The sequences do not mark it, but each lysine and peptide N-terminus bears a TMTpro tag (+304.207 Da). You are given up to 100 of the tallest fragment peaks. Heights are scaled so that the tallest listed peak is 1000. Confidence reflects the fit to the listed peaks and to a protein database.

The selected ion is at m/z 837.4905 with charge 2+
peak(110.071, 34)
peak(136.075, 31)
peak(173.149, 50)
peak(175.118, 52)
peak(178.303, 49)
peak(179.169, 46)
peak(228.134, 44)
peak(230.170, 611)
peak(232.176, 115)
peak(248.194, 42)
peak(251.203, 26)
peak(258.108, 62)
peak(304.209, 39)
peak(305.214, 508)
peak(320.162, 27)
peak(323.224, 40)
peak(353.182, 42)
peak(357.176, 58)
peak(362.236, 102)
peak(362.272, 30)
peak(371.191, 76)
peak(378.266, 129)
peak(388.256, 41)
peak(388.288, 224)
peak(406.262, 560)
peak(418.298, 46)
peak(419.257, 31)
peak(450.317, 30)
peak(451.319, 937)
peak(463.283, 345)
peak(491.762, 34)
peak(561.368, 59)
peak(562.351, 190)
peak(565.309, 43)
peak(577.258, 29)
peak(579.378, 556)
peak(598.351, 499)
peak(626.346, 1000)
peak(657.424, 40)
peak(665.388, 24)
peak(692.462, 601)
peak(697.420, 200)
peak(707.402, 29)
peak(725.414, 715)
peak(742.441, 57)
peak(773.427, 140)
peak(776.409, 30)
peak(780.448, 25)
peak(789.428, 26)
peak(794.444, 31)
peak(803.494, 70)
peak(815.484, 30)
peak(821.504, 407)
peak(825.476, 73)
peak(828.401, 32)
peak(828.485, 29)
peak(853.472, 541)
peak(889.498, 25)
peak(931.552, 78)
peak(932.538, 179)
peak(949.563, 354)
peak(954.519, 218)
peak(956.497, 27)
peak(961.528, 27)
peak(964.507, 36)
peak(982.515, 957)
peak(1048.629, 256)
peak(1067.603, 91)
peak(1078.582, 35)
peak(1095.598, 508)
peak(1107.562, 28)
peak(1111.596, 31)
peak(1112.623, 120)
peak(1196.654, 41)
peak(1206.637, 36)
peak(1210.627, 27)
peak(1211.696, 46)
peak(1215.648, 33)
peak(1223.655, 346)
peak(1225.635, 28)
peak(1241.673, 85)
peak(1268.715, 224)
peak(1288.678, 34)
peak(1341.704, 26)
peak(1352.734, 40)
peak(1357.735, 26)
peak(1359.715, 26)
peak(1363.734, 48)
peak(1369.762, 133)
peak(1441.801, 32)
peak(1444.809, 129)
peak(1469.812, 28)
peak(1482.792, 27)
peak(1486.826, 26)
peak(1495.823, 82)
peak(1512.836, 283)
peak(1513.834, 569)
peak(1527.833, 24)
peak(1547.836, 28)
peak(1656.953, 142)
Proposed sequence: TGYVQELQK
Confidence in the match: very high
Calculated mass: 1672.9645 Da
Precursor error: +1.2 ppm
Explained intensity: 72%
Bonds covered: 8 of 8
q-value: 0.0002
Source protein: Follistatin-related protein 1 (Fstl1, Q62356)
Location: 282-290
Species: Mus musculus
Explained peaks:
136.075,Y immonium
228.134,int. VQ
258.108,int. QE
305.214,cleaved tag
320.162,int. GYV
353.182,int. QEL-H2O
357.176,int. VQE
371.191,int. QEL
378.266,a1
406.262,b1
451.319,y1
463.283,b2
561.368,y2-H2O
562.351,y2-NH3
579.378,y2
598.351,a3
626.346,b3
692.462,y3
697.420,a4
707.402,b4-H2O
725.414,b4
803.494,y4-H2O
821.504,y4
825.476,a5
828.485,precursor-H2O 2+
853.472,b5
931.552,y5-H2O
932.538,y5-NH3
949.563,y5
954.519,a6
964.507,b6-H2O
982.515,b6
1048.629,y6
1067.603,a7
1078.582,b7-NH3
1095.598,b7
1206.637,b8-NH3
1211.696,y7
1223.655,b8
1268.715,y8

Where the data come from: The sample was sourced from Mus musculus. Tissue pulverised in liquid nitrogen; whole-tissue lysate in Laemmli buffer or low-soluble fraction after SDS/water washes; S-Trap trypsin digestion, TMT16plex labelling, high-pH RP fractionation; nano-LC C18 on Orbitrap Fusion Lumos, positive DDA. The sample: strain: C57BL/6J; genotype: wild type; mixed in run: ages 6, 15, 24 and 30 months. The digest was prepared with trypsin. The instrument was Orbitrap Fusion Lumos.